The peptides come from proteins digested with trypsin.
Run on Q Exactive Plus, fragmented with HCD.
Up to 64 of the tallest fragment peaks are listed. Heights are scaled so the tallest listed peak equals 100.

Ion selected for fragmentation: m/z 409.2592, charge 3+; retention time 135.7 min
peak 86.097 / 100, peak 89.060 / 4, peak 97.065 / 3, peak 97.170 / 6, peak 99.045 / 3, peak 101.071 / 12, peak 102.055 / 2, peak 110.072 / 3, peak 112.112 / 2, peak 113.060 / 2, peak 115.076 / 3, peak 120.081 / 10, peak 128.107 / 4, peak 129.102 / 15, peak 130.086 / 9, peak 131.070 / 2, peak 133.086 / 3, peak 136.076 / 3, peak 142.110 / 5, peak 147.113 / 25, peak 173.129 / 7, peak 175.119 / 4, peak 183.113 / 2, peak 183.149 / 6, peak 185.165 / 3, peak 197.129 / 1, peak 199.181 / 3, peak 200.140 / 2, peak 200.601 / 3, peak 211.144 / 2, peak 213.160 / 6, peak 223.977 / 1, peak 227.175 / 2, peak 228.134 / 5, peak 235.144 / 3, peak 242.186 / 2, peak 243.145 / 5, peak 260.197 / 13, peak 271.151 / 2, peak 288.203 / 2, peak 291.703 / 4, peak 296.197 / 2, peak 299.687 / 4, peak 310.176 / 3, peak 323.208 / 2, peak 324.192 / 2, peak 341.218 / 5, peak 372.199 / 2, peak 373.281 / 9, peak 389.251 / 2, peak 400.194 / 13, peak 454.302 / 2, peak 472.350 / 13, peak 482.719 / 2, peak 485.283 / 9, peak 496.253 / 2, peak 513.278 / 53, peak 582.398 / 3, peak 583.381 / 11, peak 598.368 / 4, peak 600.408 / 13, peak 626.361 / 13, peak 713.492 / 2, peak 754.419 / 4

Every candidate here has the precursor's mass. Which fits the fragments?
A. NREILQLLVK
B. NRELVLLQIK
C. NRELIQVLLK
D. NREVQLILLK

C fits best.

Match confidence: 99%
Peak annotations:
ion	m/z
immonium L/I	86.097
immonium Q	101.071
immonium E	102.055
y1-H2O	129.102
y1-NH3	130.086
y1	147.113
int VL-CO	185.165
int LI-CO	199.181
int QV-CO	200.140
b3++	200.601
int VL	213.160
int LI	227.175
int QV	228.134
y2-H2O	242.186
y2	260.197
b2	271.151
int IQV	341.218
a3	372.199
y3	373.281
b3	400.194
int LIQV	454.302
y4	472.350
a4	485.283
b4-NH3	496.253
b4	513.278
y5-NH3	583.381
a5	598.368
y5	600.408
b5	626.361
y6	713.492
b6	754.419